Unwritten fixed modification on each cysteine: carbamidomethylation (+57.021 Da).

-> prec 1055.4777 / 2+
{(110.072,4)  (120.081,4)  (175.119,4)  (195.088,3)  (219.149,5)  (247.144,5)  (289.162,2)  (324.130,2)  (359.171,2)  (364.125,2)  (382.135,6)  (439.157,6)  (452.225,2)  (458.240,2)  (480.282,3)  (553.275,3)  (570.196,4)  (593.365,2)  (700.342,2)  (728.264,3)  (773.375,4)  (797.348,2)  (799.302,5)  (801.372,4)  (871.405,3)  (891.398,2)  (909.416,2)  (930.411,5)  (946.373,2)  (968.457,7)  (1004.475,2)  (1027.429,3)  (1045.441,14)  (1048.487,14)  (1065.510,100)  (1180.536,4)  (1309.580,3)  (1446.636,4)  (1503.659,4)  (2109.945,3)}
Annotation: y1 +R 175.119, y2 +N 289.162, y3 +Y 452.225, y4 +T 553.275, y5 +F 700.342, y7 +GN 871.405, y8 +P 968.457, y9 +P 1065.510, y10 +D 1180.536, y11 +E 1309.580, y12 +H 1446.636, y13 +G 1503.659, b2 +VF 247.144, b8 801.372, b9 +E 930.411, b10 +D 1045.441, y9-NH3 1048.487, b5-H2O 458.240, b10-H2O 1027.429, a2 219.149, a8 773.375, p 2109.945, internal GH 195.088, internal GHE 324.130, internal HED-H2O 364.125, internal HED 382.135, internal GHED 439.157, imm H 110.072, imm F 120.081
Sequence: VFAGTMGHEDPPGNFTYNR
P(correct): 99%
PTMs: none
Formula: C93H132N26O29S
Precursor mass error: +1.6 ppm
Stretches of unproven order: V1-F2, A3-M6, G13-N14

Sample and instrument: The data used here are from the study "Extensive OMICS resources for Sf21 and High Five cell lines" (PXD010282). The study's record names Spodoptera frugiperda and Trichoplusia ni. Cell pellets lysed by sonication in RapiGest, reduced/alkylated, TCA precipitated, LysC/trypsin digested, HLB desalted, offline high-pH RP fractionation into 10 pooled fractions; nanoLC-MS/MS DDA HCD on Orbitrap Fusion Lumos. Conditions of this sample: strain: Sf21; material: cells; extract: tryptic peptides, high pH reversed-phase prefractionated; method: MaxQuant Andromeda peak list, HCD FTMS. Proteolysis: trypsin. Peaks come from MaxQuant's processed lists, in which most multiply charged fragments are given as 1+.